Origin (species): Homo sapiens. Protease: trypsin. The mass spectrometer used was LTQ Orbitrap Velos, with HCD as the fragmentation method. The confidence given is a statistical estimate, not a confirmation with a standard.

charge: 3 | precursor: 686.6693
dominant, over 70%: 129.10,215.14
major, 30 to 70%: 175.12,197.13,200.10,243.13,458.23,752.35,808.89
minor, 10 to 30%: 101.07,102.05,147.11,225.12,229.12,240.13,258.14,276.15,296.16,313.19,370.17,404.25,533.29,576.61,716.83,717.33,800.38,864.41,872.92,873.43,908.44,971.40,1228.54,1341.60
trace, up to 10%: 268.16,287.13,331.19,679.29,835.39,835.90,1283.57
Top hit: ELAQIAGRPTEDEDEKEK
Confidence: 0.99
PTMs: none
Formula: C85H140N24O35
Error: -2.5 ppm
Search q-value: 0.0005
Organism: Homo sapiens
Neutral mass: 2056.986 Da
Interpreted peaks: {"101.07": "immonium Q", "102.05": "a1", "129.10": "y1-H2O", "147.11": "y1", "200.10": "internal AQ", "215.14": "a2", "225.12": "b2-H2O", "243.13": "b2", "258.14": "y2-H2O", "276.15": "y2", "296.16": "b3-H2O", "313.19": "internal LAQ", "404.25": "y3", "533.29": "y4", "716.83": "y12^2", "717.33": "y12^2 iso1", "752.35": "y13^2", "800.38": "y14-NH3^2", "808.89": "y14^2", "864.41": "y15-NH3^2", "872.92": "y15^2", "908.44": "y16^2"}